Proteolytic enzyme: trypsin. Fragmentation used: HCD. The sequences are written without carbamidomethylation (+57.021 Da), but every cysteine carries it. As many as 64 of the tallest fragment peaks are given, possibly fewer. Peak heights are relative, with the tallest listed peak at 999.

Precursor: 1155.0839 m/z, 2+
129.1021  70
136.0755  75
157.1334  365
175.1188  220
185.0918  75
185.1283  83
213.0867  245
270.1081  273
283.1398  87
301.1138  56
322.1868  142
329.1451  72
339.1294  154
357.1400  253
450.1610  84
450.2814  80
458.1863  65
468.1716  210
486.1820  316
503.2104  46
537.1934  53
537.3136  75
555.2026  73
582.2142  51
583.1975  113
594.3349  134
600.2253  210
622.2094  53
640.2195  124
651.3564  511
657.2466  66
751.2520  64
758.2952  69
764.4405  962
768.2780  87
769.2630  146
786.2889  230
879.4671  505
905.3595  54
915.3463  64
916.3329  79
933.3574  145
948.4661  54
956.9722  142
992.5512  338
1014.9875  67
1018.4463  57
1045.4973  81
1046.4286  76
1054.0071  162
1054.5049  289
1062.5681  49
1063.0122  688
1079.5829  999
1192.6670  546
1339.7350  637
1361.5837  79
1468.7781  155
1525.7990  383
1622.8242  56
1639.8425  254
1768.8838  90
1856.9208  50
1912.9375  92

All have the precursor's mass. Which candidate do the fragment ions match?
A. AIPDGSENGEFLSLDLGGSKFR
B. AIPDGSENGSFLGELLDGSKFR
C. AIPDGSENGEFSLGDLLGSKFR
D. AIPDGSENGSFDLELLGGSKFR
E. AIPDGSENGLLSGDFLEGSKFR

Candidate A: AIPDGSENGEFLSLDLGGSKFR.

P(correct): 99%
Peak identities:
157.1334  a2
175.1188  y1
185.0918  PD-CO internal
185.1283  b2
213.0867  PD internal
270.1081  PDG internal
301.1138  ENG internal
322.1868  y2
357.1400  PDGS internal
450.2814  y3
486.1820  PDGSE internal
537.3136  y4
594.3349  y5
600.2253  PDGSEN internal
651.3564  y6
764.4405  y7
879.4671  y8
948.4661  y18-NH3 2+
956.9722  y18 2+
992.5512  y9
1054.0071  y20-H2O 2+
1054.5049  y20-NH3 2+
1063.0122  y20 2+
1079.5829  y10
1192.6670  y11
1339.7350  y12
1468.7781  y13
1525.7990  y14
1622.8242  y15-NH3
1639.8425  y15
1768.8838  y16
1912.9375  y18